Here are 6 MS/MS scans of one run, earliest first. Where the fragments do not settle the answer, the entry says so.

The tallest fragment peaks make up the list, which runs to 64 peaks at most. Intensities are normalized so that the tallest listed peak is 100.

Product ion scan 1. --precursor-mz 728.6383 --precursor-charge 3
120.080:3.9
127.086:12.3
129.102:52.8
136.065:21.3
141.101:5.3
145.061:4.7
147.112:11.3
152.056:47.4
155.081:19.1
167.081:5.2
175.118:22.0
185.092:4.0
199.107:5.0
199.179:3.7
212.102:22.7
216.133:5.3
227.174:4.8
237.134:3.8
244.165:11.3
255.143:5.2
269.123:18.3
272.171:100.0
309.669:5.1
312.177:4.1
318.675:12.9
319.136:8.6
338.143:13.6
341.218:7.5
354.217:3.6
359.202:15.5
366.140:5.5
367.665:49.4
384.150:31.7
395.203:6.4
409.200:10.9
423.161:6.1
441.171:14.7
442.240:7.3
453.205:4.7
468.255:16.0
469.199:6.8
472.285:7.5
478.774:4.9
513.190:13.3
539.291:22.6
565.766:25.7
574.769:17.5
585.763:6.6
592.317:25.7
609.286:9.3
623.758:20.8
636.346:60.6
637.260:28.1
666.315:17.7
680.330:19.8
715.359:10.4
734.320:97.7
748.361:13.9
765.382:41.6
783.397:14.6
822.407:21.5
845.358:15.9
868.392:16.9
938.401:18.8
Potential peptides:
1. KSS[Phospho]EGGVGVGPGGGDEPPTS[Phospho]PR	0.55
2. KSS[Phospho]EGGVGVGPGGGDEPPT[Phospho]SPR	0.30
These differ only in where the modification sits.
Annotated peaks (best match): 175.118 -> y1; 272.171 -> y2; 637.260 -> y5; 319.136 -> y5^2; 734.320 -> y6; 367.665 -> y6^2; 623.758 -> y12^2; 216.133 -> b2; 938.401 -> b10; 255.143 -> y2-NH3; 442.240 -> y4-H3PO4; 539.291 -> y5-H3PO4; 636.346 -> y6-H3PO4; 318.675 -> y6-H3PO4^2; 765.382 -> y7-H3PO4; 845.358 -> y7-H2O; 574.769 -> y12-H3PO4^2; 199.107 -> b2-NH3; 783.397 -> b9-H3PO4; 127.086 -> int(GP-CO); 155.081 -> int(GP); 212.102 -> int(GPG); 269.123 -> int(GPGG); 384.150 -> int(PGGGD); 513.190 -> int(PGGGDE)

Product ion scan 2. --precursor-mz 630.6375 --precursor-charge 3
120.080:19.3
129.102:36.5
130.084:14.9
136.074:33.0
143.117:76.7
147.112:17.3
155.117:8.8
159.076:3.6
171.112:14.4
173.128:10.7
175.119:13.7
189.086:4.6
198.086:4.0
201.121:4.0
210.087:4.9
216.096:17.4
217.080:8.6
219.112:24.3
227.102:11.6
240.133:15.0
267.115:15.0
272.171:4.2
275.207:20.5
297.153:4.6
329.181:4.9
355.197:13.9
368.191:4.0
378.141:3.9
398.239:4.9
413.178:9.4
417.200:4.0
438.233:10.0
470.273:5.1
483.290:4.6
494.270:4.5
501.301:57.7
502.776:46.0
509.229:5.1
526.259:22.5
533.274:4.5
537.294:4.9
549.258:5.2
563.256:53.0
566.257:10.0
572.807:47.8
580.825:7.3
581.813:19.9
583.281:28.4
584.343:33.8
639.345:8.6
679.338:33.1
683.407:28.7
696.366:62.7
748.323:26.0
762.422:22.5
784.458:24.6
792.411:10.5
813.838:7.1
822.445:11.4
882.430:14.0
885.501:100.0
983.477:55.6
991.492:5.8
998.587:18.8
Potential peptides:
1. GIS[Phospho]QTNLITTVT[Phospho]PEKK	0.80
2. GISQT[Phospho]NLITTVT[Phospho]PEKK	0.20
These differ only in where the modification sits.
Annotated peaks (best match): 147.112 -> y1; 275.207 -> y2; 501.301 -> y4; 882.430 -> y7; 983.477 -> y8; 171.112 -> b2; 129.102 -> y1-H2O; 130.084 -> y1-NH3; 483.290 -> y4-H2O; 584.343 -> y5-H3PO4; 683.407 -> y6-H3PO4; 784.458 -> y7-H3PO4; 885.501 -> y8-H3PO4; 998.587 -> y9-H3PO4; 240.133 -> b3-H3PO4; 368.191 -> b4-H3PO4; 583.281 -> b6-H3PO4; 696.366 -> b7-H3PO4; 143.117 -> a2; 173.128 -> int(TV-CO); 198.086 -> int(TN-H2O); 201.121 -> int(TV); 216.096 -> int(TN); 227.102 -> int(PE); 329.181 -> int(TNL); 355.197 -> int(PEK); 378.141 -> int(VT[Phospho]P)

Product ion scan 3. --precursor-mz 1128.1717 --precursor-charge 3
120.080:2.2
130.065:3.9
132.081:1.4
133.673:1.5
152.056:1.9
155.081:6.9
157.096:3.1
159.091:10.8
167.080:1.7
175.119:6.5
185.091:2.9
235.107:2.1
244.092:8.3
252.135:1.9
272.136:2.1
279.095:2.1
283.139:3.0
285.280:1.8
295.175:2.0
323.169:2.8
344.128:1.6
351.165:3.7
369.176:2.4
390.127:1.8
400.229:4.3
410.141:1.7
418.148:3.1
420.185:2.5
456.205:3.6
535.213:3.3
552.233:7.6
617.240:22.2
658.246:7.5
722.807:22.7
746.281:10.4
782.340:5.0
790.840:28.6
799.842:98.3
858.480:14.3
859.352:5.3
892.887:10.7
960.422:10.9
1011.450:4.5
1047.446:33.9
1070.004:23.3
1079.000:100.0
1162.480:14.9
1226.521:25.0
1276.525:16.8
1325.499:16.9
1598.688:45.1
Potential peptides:
1. SPTTSPIYHNGQDLSWPGPANDSTLEAQY[Phospho]R	0.90
Formula: C144H213N40O53P; Calculated monoisotopic mass: 3381.4939 Da; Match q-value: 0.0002; Order taken from the database: S1-P2, T3-S15, P17-G18, P19-A20, T24-L25, A27-Q28
Annotated peaks: 175.119 -> y1; 418.148 -> y2; 617.240 -> y4; 746.281 -> y5; 960.422 -> y7; 1047.446 -> y8; 1162.480 -> y9; 1276.525 -> y10; 722.807 -> y12^2; 1598.688 -> y14; 799.842 -> y14^2; 892.887 -> y15^2; 185.091 -> b2; 790.840 -> y14-H2O^2; 167.080 -> b2-H2O; 369.176 -> b4-H2O; 456.205 -> b5-H2O; 157.096 -> a2; 155.081 -> int(PG); 244.092 -> int(QD); 252.135 -> int(PGP); 283.139 -> int(PAN); 323.169 -> int(PGPA); 159.091 -> immonium W

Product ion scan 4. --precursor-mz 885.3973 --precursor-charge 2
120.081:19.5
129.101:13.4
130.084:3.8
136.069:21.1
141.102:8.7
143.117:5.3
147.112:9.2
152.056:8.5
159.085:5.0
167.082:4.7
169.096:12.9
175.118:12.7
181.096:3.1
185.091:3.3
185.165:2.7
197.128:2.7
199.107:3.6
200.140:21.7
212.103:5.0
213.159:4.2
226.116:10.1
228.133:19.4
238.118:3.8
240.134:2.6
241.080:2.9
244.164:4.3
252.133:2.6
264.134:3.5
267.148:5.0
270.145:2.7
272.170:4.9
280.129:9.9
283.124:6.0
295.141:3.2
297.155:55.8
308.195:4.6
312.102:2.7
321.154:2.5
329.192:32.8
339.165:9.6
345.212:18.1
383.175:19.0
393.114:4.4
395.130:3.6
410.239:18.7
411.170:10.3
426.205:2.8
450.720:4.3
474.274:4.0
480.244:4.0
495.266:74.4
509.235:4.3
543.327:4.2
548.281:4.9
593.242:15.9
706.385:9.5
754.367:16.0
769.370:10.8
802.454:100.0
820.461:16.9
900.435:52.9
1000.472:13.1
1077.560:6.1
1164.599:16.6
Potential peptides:
1. NLS[Phospho]LSSSTPPLPS[Phospho]PGR	0.99
Formula: C69H118N20O30P2; Calculated monoisotopic mass: 1768.7798 Da; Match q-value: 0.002; Order taken from the database: N1-L2, L4-T8, P9-L11, P12-S13, P14-G15
Annotated peaks: 175.118 -> y1; 329.192 -> y3; 593.242 -> y5; 900.435 -> y8; 450.720 -> y8^2; 228.133 -> b2; 395.130 -> b3; 495.266 -> y5-H3PO4; 802.454 -> y8-H3PO4; 1077.560 -> y11-H3PO4; 1164.599 -> y12-H3PO4; 297.155 -> b3-H3PO4; 410.239 -> b4-H3PO4; 200.140 -> a2; 181.096 -> int(TP-H2O); 199.107 -> int(TP); 308.195 -> int(PPL)

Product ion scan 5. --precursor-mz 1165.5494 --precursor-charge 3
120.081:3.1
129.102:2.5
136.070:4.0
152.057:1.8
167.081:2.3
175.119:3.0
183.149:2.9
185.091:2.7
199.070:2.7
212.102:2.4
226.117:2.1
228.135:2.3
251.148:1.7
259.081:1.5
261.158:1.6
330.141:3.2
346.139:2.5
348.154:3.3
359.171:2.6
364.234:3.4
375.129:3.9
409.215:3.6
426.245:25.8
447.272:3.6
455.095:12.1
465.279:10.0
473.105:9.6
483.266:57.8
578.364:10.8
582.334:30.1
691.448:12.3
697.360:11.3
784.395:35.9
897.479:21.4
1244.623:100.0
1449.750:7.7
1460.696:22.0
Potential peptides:
1. ILHTLLASGEDALDFT[Phospho]QESEPSYISDVGPPGR	0.75
2. ILHTLLAS[Phospho]GEDALDFTQESEPSYISDVGPPGR	0.10
3. ILHTLLASGEDALDFTQES[Phospho]EPSYISDVGPPGR	0.05
These differ only in where the modification sits.
Annotated peaks (best match): 175.119 -> y1; 426.245 -> y4; 483.266 -> y5; 582.334 -> y6; 697.360 -> y7; 784.395 -> y8; 897.479 -> y9; 1244.623 -> y12; 1460.696 -> y14; 364.234 -> b3; 465.279 -> b4; 578.364 -> b5; 691.448 -> b6; 1449.750 -> b14; 409.215 -> y4-NH3; 447.272 -> b4-H2O; 167.081 -> int(PS-H2O); 185.091 -> int(PS); 251.148 -> int(LH); 330.141 -> int(PSY-H2O); 348.154 -> int(PSY); 120.081 -> immonium F

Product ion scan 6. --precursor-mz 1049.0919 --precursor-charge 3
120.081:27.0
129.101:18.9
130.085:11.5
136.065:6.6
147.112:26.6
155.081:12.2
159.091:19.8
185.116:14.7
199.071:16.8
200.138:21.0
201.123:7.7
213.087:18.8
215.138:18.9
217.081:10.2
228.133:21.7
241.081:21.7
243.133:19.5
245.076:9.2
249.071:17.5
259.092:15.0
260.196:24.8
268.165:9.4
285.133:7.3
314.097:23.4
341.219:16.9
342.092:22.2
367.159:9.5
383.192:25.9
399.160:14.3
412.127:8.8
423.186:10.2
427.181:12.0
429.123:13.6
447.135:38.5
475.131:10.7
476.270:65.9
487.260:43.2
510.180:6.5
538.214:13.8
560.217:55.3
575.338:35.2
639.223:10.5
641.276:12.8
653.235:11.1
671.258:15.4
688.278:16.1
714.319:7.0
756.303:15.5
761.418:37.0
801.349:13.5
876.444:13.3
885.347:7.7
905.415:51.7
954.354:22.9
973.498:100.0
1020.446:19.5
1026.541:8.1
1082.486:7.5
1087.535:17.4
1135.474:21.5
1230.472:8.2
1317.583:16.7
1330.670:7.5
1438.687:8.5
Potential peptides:
1. LEPGLDEEDT[Phospho]DFEEEDDNPDWVSELK	0.90
Formula: C131H190N29O59P; Calculated monoisotopic mass: 3144.2496 Da; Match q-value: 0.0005; Order taken from the database: L1-E2, P3-E15, S23-E24
Annotated peaks: 147.112 -> y1; 260.196 -> y2; 476.270 -> y4; 575.338 -> y5; 761.418 -> y6; 876.444 -> y7; 973.498 -> y8; 1087.535 -> y9; 1317.583 -> y11; 243.133 -> b2; 129.101 -> y1-H2O; 130.085 -> y1-NH3; 215.138 -> a2; 268.165 -> int(PGL); 383.192 -> int(PGLD); 641.276 -> int(PGLDEE); 120.081 -> immonium F; 159.091 -> immonium W

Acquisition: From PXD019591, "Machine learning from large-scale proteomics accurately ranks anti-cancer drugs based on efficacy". Sample: Homo sapiens. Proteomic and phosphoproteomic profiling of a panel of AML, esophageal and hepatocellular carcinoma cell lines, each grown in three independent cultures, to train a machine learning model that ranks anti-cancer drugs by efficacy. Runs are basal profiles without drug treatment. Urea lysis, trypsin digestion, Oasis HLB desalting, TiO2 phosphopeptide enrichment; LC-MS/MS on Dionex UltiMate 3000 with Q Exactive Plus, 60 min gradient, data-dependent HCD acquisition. The sample: material: cancer cell line. The proteins were cleaved with trypsin. The instrument was Q Exactive Plus.